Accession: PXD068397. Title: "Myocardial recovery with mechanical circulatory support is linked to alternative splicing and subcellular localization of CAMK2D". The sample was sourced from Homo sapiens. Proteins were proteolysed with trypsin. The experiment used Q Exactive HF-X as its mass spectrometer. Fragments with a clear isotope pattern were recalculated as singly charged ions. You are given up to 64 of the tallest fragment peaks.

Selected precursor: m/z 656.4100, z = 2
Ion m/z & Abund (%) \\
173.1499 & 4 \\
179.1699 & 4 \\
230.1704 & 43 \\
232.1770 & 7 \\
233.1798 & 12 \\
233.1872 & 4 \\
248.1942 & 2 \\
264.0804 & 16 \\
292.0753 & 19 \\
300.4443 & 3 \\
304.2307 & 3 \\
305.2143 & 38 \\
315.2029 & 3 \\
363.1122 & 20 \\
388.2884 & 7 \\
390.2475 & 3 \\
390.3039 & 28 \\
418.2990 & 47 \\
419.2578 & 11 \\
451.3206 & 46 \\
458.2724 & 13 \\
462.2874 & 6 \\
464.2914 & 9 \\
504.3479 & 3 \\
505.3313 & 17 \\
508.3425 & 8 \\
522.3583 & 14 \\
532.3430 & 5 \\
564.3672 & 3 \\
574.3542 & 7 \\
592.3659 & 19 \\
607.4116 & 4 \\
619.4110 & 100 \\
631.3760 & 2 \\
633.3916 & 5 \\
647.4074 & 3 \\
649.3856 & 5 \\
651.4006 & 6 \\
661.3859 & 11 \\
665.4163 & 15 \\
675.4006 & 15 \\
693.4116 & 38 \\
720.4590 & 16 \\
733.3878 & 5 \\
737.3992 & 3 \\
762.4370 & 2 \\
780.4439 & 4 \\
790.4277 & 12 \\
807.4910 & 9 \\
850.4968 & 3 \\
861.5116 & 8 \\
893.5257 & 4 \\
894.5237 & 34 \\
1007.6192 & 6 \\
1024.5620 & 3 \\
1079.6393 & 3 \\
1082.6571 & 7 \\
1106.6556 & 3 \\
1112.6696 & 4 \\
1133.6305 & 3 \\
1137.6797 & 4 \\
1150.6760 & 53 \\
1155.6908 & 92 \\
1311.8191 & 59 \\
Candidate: (tmtpro)-ISSTPAK(tmtpro) [near certain, 98%]
Explained intensity: 53%
Cleavages seen: 6 of 6
Peak labels: y1 451.3206; y2 522.3583; y3 619.4110; y4 720.4590; y5 807.4910; y6 894.5237; b1 418.2990; b2 505.3313; b3 592.3659; b4 693.4116; y2-H2O 504.3479; b3-H2O 574.3542; b4-H2O 675.4006; a1 390.3039; a3 564.3672; a4 665.4163; precursor-H2O++ 647.4074; precursor 1311.8191; tag ion 305.2143